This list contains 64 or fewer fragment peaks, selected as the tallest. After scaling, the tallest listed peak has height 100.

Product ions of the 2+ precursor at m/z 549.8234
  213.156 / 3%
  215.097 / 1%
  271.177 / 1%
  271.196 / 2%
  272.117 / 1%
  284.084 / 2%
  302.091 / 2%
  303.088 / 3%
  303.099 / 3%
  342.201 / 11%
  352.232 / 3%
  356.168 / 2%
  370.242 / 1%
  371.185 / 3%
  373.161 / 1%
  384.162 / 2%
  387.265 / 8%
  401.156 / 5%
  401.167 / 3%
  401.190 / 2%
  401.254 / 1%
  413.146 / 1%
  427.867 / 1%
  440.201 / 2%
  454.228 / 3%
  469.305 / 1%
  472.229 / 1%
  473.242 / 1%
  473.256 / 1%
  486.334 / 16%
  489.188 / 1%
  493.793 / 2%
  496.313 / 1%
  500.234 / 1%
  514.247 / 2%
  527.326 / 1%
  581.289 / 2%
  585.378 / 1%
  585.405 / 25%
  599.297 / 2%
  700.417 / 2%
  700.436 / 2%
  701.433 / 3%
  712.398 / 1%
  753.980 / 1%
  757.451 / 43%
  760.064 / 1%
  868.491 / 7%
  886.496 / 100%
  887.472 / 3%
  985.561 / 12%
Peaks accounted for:
  213.156 b2
  271.177 y2-NH3
  342.201 b3
  370.242 y3-NH3
  387.265 y3
  401.167 int VEGD
  469.305 y4-NH3
  486.334 y4
  514.247 b5
  585.405 y5
  700.436 y6
  757.451 y7
  868.491 y8-H2O
  886.496 y8
  985.561 y9
Candidate peptides:
1. IVEGDVVVIR (confidence 0.99)
PTMs: none | Theoretical neutral mass: 1097.6445 Da | Precursor error: -11.1 ppm | Cleavages seen: 7 of 9 | Neutral mass: 1097.632 Da | Residues the ladder does not order: V8-R10

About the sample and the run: Protein digestion was performed with trypsin.